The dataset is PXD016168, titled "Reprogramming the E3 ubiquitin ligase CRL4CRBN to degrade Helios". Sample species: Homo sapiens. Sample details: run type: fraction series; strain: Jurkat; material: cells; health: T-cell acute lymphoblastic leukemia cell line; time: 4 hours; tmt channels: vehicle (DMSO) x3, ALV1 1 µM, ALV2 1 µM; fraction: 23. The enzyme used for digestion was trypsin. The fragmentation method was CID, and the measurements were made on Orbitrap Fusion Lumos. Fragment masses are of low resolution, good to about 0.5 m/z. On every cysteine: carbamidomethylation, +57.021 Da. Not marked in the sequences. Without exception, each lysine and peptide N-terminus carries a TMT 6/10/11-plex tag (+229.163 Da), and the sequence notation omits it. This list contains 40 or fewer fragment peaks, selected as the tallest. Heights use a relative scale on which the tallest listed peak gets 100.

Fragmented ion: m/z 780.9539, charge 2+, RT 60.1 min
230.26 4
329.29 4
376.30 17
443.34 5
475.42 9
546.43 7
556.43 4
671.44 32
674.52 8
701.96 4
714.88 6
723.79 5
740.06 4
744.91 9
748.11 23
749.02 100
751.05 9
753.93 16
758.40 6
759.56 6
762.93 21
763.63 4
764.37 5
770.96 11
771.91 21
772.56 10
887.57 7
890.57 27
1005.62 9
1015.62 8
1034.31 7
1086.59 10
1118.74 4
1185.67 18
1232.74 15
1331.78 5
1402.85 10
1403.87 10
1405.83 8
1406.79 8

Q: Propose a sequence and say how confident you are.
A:
1) VNLDSEQAVK	firm

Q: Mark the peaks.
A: {"376.30": "y1 +K", "475.42": "y2 +V", "546.43": "y3 +A", "674.52": "y4 +Q", "890.57": "y6 +SE", "1005.62": "y7 +D", "1118.74": "y8 +L", "1232.74": "y9 +N", "329.29": "b1 +V", "443.34": "b2 +N", "556.43": "b3 +L", "671.44": "b4 +D", "758.40": "b5 +S", "887.57": "b6 +E", "1015.62": "b7 +Q", "1086.59": "b8 +A", "1185.67": "b9 +V", "771.91": "p-18(2+)"}